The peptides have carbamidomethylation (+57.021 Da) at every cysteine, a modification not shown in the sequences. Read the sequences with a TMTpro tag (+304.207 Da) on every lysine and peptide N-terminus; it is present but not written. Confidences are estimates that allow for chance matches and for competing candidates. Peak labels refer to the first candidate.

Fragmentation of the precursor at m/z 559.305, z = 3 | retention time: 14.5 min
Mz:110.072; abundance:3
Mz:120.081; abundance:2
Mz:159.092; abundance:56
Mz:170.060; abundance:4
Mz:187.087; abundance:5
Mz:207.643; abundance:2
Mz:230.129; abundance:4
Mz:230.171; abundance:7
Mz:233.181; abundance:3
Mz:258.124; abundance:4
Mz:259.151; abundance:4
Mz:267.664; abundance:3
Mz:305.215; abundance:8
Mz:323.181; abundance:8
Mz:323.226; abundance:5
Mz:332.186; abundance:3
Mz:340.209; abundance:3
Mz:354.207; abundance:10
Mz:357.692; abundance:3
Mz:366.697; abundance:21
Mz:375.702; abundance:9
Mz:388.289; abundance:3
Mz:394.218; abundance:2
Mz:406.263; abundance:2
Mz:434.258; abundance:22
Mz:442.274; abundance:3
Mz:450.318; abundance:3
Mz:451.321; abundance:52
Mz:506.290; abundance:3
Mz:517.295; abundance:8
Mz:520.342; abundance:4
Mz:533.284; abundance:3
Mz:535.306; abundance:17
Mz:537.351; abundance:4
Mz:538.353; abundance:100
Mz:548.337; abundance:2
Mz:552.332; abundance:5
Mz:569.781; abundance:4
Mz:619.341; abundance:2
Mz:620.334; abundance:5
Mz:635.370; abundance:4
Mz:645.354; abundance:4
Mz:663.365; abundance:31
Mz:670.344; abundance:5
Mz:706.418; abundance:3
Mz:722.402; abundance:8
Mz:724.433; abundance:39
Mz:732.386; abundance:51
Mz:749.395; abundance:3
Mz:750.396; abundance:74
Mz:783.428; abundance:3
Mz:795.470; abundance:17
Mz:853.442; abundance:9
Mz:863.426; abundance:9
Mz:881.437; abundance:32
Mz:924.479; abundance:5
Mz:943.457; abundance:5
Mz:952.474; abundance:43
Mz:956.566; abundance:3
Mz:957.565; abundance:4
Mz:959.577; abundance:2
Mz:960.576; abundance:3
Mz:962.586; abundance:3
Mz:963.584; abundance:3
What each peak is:
| m/z | ion |
|---|---|
| 538.353 | y2 |
| 750.396 | b4 |
| 159.092 | imm. W |
| 451.321 | y1 |
| 732.386 | b4-H2O |
| 952.474 | b6 |
| 724.433 | y3 |
| 881.437 | b5 |
| 663.365 | b3 |
| 434.258 | b1 |
| 535.306 | b2 |
| 795.470 | y4 |
| 354.207 | y3-NH3^2 |
| 853.442 | a5 |
| 863.426 | b5-H2O |
| 722.402 | a4 |
| 305.215 | whole tag |
| 517.295 | b2-H2O |
| 924.479 | a6 |
| 230.129 | int(AW-CO) |
| 635.370 | a3 |
| 258.124 | int(AW) |
| 520.342 | y2-H2O |
| 645.354 | b3-H2O |
| 706.418 | y3-H2O |
| 406.263 | a1 |
Assignment: ETQSMAWSK - 99%
Share of listed intensity explained: 80%; Protein match: Mitochondrial import inner membrane translocase subunit Tim23 (Timm23, Q9WTQ8); Location: 102-110; Species: Mus musculus; Measured neutral mass: 1674.893 Da

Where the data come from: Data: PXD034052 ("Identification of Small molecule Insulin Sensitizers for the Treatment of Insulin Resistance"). The origin of the sample is Mus musculus. Peptides were generated by digestion with trypsin. The fragmentation method was HCD, and the measurements were made on Orbitrap Eclipse.